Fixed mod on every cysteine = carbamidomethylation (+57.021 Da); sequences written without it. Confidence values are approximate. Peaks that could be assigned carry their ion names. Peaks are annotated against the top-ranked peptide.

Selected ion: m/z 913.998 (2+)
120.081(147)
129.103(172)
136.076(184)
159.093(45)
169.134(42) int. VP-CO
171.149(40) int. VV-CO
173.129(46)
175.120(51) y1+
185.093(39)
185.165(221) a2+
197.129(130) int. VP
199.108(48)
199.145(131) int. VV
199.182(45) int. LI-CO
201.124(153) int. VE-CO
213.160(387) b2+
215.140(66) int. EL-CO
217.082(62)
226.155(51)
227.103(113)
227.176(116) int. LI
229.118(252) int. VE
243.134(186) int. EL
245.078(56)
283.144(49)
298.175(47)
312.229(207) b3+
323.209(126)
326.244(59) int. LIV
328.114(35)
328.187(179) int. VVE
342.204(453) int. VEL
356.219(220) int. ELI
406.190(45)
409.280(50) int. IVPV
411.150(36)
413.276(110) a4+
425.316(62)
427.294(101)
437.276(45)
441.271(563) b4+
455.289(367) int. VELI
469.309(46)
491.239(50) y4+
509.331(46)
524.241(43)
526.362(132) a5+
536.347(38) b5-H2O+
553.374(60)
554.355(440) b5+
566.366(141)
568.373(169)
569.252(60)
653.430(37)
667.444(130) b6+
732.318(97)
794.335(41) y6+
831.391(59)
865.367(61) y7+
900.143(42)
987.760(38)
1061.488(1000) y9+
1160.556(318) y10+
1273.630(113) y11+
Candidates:
- IVVELIVPVACE(+14.02)QGMR (90%)
Elemental formula: C80H139N21O23S2; Calculated mass: 1825.9794 Da; Explained intensity: 73%; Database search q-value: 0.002; Residues the ladder does not order: I1-V2, P8-V9, C11-E12, Q13-M15

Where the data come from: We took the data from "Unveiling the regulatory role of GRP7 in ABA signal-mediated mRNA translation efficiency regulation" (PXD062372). Taxon: Arabidopsis thaliana. Conditions of this sample: material: seedlings, 3 days old; strain: Col-0; genotype: pACTIN2::FLAG-eL18y transgenic; extract: anti-FLAG immunoprecipitate; method: in-gel digest, nanoLC-MS/MS Q Exactive. Protease: trypsin. The peptide ions were fragmented by HCD.